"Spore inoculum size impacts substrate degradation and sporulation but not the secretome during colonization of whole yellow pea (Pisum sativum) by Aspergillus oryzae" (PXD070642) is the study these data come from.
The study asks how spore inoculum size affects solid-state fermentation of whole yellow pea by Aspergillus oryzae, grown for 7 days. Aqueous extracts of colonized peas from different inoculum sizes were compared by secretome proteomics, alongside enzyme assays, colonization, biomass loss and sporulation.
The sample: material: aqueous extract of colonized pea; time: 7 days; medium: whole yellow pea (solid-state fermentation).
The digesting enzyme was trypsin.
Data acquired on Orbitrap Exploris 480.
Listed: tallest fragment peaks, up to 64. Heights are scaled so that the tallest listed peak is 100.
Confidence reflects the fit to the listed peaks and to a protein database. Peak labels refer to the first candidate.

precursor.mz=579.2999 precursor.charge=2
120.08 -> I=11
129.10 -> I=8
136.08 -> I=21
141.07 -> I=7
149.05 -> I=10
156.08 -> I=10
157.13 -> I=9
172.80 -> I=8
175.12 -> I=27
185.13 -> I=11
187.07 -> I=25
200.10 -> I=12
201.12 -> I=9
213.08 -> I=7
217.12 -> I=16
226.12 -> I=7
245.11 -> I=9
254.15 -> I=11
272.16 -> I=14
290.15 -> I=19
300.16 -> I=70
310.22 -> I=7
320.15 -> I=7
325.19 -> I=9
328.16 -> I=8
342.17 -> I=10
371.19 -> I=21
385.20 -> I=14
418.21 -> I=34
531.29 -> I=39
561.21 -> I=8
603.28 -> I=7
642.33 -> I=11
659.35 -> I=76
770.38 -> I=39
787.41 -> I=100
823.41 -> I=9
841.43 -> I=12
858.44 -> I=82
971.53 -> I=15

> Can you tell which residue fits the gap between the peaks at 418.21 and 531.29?
The difference is 113.08, which corresponds to leucine or isoleucine (L/I), residue mass 113.08.

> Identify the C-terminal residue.
Arginine, written R.

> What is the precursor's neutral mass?
Applying (m/z − 1.00728) × 2 yields 1156.585 Da.

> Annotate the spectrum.
internal LA-CO 157.13
y1 175.12
internal LA 185.13
b2 187.07
internal AQ 200.10
a3 272.16
y2 290.15
b3 300.16
b4 371.19
y6-H2O^2 385.20
y3 418.21
y4 531.29
y5-NH3 642.33
y5 659.35
y6-NH3 770.38
y6 787.41
y7-NH3 841.43
y7 858.44
y8 971.53

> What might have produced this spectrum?
- ADLAQQLQDR, probability 99%

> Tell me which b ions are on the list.
b2, b3 and b4.

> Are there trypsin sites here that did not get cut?
Zero missed sites.

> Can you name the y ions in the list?
y1, y2, y3, y4, y5, y6, y7 and y8.